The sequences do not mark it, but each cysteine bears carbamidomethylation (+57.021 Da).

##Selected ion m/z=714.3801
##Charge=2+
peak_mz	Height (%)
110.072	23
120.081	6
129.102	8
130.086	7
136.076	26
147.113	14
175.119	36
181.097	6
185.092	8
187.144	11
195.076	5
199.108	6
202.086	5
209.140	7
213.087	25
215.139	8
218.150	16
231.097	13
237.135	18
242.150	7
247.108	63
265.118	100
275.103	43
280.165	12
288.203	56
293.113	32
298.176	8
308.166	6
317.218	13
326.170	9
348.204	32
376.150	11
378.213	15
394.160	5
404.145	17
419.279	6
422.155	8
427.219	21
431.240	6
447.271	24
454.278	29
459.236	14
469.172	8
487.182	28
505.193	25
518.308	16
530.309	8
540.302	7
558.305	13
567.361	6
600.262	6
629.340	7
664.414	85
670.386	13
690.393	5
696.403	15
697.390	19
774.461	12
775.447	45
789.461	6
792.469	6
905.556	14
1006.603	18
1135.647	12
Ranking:
* EYETLQPLHVAK - confident, 99%
Modifications: none
Elemental formula: C65H102N16O20
Precursor error: +0.0 ppm
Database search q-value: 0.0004
Organism: Spodoptera frugiperda
Measured neutral mass: 1426.746 Da
Peak assignments: imm H (110.072), y1-H2O (129.102), y1-NH3 (130.086), imm Y (136.076), y1 (147.113), int. TL-CO (187.144), int. HV-CO (209.140), int. ET-H2O (213.087), int. TL (215.139), y2 (218.150), int. ET (231.097), int. HV (237.135), int. LQ (242.150), a2 (265.118), b2-H2O (275.103), b2 (293.113), y3 (317.218), int. PLH (348.204), a3 (394.160), b3-H2O (404.145), b3 (422.155), int. PLHV (447.271), y4 (454.278), b4-H2O (505.193), int. PLHVA (518.308), y5 (567.361), y6 (664.414), y7-NH3 (775.447), y7 (792.469), y8 (905.556), y9 (1006.603), y10 (1135.647)

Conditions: The study covers Spodoptera frugiperda and Trichoplusia ni. Sample conditions: strain: Sf21; material: cells; extract: tryptic peptides, high pH reversed-phase prefractionated; method: MaxQuant Andromeda peak list, HCD FTMS. Protease: trypsin. Fragment peaks have been charge-reduced to 1+ wherever their charge could be determined.